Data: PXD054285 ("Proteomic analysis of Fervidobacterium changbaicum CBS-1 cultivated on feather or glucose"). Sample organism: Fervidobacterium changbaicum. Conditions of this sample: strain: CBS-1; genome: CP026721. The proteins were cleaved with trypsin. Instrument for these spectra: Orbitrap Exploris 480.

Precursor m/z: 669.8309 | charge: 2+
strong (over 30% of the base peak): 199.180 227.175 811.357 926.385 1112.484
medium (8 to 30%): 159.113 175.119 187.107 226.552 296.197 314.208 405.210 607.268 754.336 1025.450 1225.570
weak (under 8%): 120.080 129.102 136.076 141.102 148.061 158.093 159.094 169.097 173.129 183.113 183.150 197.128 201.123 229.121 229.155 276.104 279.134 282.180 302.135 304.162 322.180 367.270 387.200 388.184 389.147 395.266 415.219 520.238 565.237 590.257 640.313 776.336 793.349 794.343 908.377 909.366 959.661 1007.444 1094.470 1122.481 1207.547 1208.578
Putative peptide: ILSVDGFSDTER
Estimated confidence: secure
Runners-up: n/a
PTMs: none
Backbone bonds with an ion: 11 of 11
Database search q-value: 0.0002
Protein's organism: Fervidobacterium changbaicum
Stretches of unproven order: none
Peak assignments: 120.080 -> imm(F) | 158.093 -> y1-NH3 | 159.113 -> int(SV-CO) | 169.097 -> int(SV-H2O) | 173.129 -> int(LS-CO) | 175.119 -> y1 | 183.113 -> int(LS-H2O) | 187.107 -> int(SV) | 199.180 -> a2 | 201.123 -> int(LS) | 227.175 -> b2 | 296.197 -> b3-H2O | 302.135 -> int(SVD) | 304.162 -> y2 | 314.208 -> b3 | 387.200 -> y3-H2O | 388.184 -> y3-NH3 | 395.266 -> b4-H2O | 405.210 -> y3 | 415.219 -> int(LSVD) | 520.238 -> y4 | 607.268 -> y5 | 754.336 -> y6 | 793.349 -> y7-H2O | 811.357 -> y7 | 908.377 -> y8-H2O | 909.366 -> y8-NH3 | 926.385 -> y8 | 1007.444 -> y9-H2O | 1025.450 -> y9 | 1094.470 -> y10-H2O | 1112.484 -> y10 | 1225.570 -> y11